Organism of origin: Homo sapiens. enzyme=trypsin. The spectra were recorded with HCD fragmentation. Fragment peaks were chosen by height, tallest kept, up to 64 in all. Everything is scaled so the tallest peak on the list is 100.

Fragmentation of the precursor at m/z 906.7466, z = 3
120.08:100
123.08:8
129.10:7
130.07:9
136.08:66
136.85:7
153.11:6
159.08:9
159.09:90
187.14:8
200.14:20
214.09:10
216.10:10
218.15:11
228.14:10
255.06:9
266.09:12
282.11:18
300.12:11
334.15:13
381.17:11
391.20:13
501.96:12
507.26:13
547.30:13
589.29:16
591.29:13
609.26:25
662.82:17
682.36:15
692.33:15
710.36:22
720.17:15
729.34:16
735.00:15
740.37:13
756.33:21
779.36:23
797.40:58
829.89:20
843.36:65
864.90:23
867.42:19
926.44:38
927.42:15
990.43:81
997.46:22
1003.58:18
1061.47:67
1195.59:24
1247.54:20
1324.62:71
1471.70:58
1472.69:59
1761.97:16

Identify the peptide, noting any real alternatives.
* RNLYYSPDSVEFWAFSFDEM[Oxidation]AK, probability 0.99

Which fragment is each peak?
120.08: F immonium
129.10: y1-H2O+
136.08: Y immonium
159.09: W immonium
200.14: y2-H2O+
218.15: y2+
228.14: int(NL)
282.11: int(SPD-H2O)
300.12: int(SPD)
547.30: b4+
589.29: b10-H2O++
609.26: y5+
662.82: b11++
692.33: y6-CH4SO+
710.36: b5+
756.33: y6+
779.36: y7-CH4SO+
797.40: b6+
843.36: y7+
864.90: b14++
926.44: y8-CH4SO+
990.43: y8+
997.46: y9-CH4SO+
1061.47: y9+
1195.59: b10+
1247.54: y10+
1324.62: b11+
1471.70: b12+
1472.69: b12+ iso1

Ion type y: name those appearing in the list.
y2, y5, y6, y7, y8, y9 and y10.